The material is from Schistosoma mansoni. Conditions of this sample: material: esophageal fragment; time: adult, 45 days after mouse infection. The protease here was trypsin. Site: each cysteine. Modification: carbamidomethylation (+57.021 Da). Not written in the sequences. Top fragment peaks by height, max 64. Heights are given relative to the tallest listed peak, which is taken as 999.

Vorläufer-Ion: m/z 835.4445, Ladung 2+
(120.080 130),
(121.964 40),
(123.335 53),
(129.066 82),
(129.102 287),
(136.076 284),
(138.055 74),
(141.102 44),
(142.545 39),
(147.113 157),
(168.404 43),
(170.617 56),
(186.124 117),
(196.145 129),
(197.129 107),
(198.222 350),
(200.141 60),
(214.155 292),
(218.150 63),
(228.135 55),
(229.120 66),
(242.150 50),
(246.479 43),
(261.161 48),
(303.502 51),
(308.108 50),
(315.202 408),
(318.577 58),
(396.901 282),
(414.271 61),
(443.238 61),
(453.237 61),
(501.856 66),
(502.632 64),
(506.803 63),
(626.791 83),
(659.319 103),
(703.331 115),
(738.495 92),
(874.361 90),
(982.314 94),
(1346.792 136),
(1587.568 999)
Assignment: QILDYFSLFEVPAK
Est. probability: 0.90
Modifications: none
Monoisotopic mass: 1668.8763 Da
Precursor mass error: -1.1 ppm
Share of listed intensity explained: 33%
Cleavages seen: 5 of 13
Source protein: NADH dehydrogenase [ubiquinone] 1 alpha subcomplex assembly factor 4 (A0AA82MWB6)
Taxon: Schistosoma mansoni
Observed mass: 1668.874 Da
Order not shown by the fragments: Q1-I2, L3-E10
Peak labels: 315.20 y3+, 214.16 a2+, 129.10 y1-H2O+, 136.08 imm. Y, 147.11 y1+, 120.08 imm. F, 218.15 y2+, 414.27 y4+, 453.24 b4-NH3+, 200.14 y2-H2O+, 242.15 b2+